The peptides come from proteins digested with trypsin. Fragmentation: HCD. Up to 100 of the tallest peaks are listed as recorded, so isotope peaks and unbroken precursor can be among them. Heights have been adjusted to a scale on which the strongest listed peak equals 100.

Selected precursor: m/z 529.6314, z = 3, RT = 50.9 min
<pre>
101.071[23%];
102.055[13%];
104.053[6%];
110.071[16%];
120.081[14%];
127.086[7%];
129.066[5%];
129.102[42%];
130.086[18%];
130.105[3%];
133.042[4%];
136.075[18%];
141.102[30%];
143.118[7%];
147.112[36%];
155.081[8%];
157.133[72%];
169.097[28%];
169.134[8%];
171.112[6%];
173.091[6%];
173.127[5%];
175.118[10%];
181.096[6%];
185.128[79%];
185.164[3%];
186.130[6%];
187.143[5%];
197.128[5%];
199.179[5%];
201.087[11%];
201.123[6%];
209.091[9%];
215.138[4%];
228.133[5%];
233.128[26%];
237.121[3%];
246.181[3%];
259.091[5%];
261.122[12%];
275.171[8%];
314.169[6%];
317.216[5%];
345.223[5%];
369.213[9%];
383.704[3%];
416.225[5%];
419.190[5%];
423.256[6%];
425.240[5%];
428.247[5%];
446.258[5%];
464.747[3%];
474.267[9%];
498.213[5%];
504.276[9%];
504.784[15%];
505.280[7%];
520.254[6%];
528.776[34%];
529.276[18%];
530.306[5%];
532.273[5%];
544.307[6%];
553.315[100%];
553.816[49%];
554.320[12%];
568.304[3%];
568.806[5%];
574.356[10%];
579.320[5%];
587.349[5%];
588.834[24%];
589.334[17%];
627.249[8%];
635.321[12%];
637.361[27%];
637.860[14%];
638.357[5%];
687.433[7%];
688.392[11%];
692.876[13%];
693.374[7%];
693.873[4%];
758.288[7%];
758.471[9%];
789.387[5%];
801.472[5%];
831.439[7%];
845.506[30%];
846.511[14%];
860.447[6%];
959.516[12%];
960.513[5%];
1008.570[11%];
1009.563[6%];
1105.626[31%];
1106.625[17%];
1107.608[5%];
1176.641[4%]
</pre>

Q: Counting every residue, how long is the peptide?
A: The peptide is 15 residues long.

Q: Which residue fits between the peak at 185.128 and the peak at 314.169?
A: The gap is 129.041, which matches glutamine (Q) with deamidation, residue mass 129.043.

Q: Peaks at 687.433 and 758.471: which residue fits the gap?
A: Delta = 71.038; match: alanine (A) (residue mass 71.037).

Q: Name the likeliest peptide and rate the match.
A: LAQ[+0.9840]PAPYSAIKEAVK
P(correct): 0.99
Close rivals: nothing close

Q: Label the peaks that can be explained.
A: 102.055 [imm. E], 129.102 [y1-H2O+], 130.086 [y1-NH3+], 130.105 [y1-H2O+ iso1], 136.075 [imm. Y], 141.102 [internal-PA-CO], 143.118 [internal-AV-CO], 147.112 [y1+], 157.133 [a2+], 169.097 [internal-PA], 171.112 [internal-AV], 173.091 [internal-AQ[+0.9840]-CO], 185.128 [b2+], 186.130 [b2+ iso1], 201.087 [internal-AQ[+0.9840]], 233.128 [internal-PY-CO], 246.181 [y2+], 261.122 [internal-PY], 314.169 [b3+], 317.216 [y3+], 419.190 [internal-APYS], 423.256 [y8++], 425.240 [y12+++], 428.247 [y4-H2O+], 446.258 [y4+], 504.784 [y9++], 532.273 [internal-PYSAI], 544.307 [y10-H2O++], 553.315 [y10++], 553.816 [y10++ iso1], 554.320 [y10++ iso2], 574.356 [y5+], 579.320 [b6+], 588.834 [y11++], 589.334 [y11++ iso1], 637.361 [y12++], 637.860 [y12++ iso1], 638.357 [y12++ iso2], 687.433 [y6+], 692.876 [y13-H2O++], 693.374 [y13-H2O++ iso1], 693.873 [y13-H2O++ iso2], 758.471 [y7+], 845.506 [y8+], 846.511 [y8+ iso1], 1008.570 [y9+], 1105.626 [y10+], 1106.625 [y10+ iso1], 1176.641 [y11+]